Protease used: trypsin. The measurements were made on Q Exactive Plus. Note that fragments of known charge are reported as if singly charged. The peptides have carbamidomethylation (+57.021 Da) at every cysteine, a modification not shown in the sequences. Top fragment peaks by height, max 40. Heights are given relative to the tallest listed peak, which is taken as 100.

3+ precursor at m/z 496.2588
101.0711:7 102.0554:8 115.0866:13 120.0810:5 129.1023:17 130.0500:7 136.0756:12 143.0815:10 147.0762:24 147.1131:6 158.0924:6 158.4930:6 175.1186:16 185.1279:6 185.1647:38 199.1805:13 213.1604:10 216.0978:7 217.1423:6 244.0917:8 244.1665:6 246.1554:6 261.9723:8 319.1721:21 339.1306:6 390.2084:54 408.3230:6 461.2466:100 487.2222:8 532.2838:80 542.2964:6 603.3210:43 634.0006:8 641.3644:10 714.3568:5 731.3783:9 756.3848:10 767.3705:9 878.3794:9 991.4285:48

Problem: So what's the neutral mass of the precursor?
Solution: Using (m/z − 1.00728) × 3, the mass is 1485.755 Da.

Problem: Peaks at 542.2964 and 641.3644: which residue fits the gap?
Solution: Observed difference: 99.0680. Matching residue: valine (V). Residue mass: 99.0684.

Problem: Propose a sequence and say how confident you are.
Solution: LVNTNVDQAAAASGR [0.99]

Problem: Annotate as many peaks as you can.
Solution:
101.07 → Q immonium
115.09 → internal-AA-CO
143.08 → internal-AA
158.09 → y1-NH3
175.12 → y1
185.16 → a2
213.16 → b2
216.10 → internal-NT
244.09 → internal-DQ
319.17 → y3
390.21 → y4
461.25 → y5
532.28 → y6
542.30 → b5
603.32 → y7
641.36 → b6
714.36 → y8-NH3
731.38 → y8
756.38 → b7